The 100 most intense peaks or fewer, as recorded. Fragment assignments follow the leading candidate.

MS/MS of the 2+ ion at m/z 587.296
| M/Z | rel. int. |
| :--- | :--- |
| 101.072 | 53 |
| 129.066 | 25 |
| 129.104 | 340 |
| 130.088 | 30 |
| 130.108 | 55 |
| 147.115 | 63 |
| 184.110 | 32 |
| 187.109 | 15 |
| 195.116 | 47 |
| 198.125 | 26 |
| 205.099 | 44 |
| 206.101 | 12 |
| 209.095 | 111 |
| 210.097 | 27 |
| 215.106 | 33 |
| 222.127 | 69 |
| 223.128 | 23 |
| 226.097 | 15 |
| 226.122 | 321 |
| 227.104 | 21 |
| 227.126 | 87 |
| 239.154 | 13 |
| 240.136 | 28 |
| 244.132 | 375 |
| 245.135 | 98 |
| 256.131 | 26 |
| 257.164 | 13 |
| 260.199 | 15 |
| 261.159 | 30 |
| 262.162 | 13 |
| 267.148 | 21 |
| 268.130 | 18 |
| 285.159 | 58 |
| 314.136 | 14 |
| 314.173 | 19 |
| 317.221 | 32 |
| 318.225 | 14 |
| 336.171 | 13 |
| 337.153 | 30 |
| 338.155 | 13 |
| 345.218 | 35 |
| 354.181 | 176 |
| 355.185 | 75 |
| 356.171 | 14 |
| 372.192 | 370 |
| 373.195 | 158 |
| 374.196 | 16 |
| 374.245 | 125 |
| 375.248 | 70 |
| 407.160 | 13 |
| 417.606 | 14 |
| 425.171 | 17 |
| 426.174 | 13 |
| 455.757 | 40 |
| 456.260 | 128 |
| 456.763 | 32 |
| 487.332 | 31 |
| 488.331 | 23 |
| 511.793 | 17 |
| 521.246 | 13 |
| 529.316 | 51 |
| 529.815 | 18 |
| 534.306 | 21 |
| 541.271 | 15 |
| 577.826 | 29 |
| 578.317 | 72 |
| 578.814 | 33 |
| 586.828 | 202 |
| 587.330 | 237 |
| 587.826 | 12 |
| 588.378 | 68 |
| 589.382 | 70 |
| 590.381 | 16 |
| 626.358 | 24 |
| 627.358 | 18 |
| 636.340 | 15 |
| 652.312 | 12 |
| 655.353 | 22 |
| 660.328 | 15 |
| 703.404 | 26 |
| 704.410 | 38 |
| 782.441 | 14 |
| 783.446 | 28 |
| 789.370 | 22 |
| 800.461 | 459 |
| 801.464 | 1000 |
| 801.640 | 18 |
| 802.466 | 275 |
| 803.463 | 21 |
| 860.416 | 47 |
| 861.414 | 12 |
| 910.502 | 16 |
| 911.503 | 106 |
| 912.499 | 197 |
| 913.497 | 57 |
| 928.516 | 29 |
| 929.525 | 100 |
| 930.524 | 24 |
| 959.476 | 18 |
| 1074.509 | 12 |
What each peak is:
129.104  y1-H2O
130.088  y1-NH3
130.108  y1-H2O iso1
147.115  y1
187.109  a2
215.106  b2
314.173  b3
345.218  y3
660.328  y6
789.370  y7
860.416  y8
861.414  y8 iso1
959.476  y9
1074.509  y10
Call: VDVAEEADPTK
Assignment confidence: 0.90
Modifications: none
Elemental formula: C49H80N12O21
Share of listed intensity explained: 10%
Order not shown by the fragments: E6-D8, P9-T10
Likely also present: DKQPDTIGGLK, 2+, precursor 586.33. Ions: b2 244.132, y2 260.199, y3 317.221, b3 372.192, y4 374.245, y5 487.332, y6 588.378, y7 703.404, y8 800.461, y9 928.516

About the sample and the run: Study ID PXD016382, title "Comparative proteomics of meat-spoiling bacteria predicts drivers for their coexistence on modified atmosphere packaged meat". Conditions of this sample: material: bacterial cells; medium: meat simulation medium; time: exponential growth phase. Peptides were generated by digestion with trypsin. Spectra were acquired by HCD fragmentation; the instrument was Q Exactive HF-X.